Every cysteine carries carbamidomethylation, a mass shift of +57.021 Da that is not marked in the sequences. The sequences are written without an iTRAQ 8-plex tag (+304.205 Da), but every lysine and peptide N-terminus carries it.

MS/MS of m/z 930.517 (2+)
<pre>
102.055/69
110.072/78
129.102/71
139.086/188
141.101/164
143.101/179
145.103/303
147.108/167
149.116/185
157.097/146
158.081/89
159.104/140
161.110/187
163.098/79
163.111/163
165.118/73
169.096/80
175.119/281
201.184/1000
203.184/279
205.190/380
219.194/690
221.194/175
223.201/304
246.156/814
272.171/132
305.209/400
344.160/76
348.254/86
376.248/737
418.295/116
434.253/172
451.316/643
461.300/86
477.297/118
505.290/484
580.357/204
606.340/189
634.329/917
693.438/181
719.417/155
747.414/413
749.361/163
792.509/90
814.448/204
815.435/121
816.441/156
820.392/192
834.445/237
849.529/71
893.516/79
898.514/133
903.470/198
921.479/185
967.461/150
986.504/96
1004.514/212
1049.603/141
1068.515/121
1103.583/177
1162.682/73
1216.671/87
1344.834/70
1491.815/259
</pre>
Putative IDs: {"AEEISSM[+15.9949]VLQ[+0.9840]K": 0.99}
Modifications: oxidation on M7 and deamidation on Q10
Elemental formula: C66[13C]14H138N18[15N]2O27S
Calculated monoisotopic mass: 1859.0171 Da
Intensity explained: 43%
Cleavages seen: 10 of 10
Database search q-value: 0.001
From protein: Protein heat shock protein Hsp70 (HSP70A, B7FQ84)
Location: 118-128
Taxon: Phaeodactylum tricornutum
Peak identities: 451.316 y1 | 580.357 y2 | 693.438 y3 | 792.509 y4 | 376.248 b1 | 505.290 b2 | 634.329 b3 | 747.414 b4 | 834.445 b5 | 921.479 b6 | 1068.515 b7 | 1049.603 y7-CH4SO | 816.441 b5-H2O | 903.470 b6-H2O | 1004.514 b7-CH4SO | 1103.583 b8-CH4SO | 1216.671 b9-CH4SO | 348.254 a1 | 477.297 a2 | 606.340 a3 | 719.417 a4 | 898.514 precursor-CH4SO++ | 102.055 immonium E | 305.209 intact tag

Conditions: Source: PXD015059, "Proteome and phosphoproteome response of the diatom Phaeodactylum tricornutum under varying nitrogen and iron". The sample was prepared from Phaeodactylum tricornutum. Digest: trypsin. The instrument was LTQ Orbitrap Velos.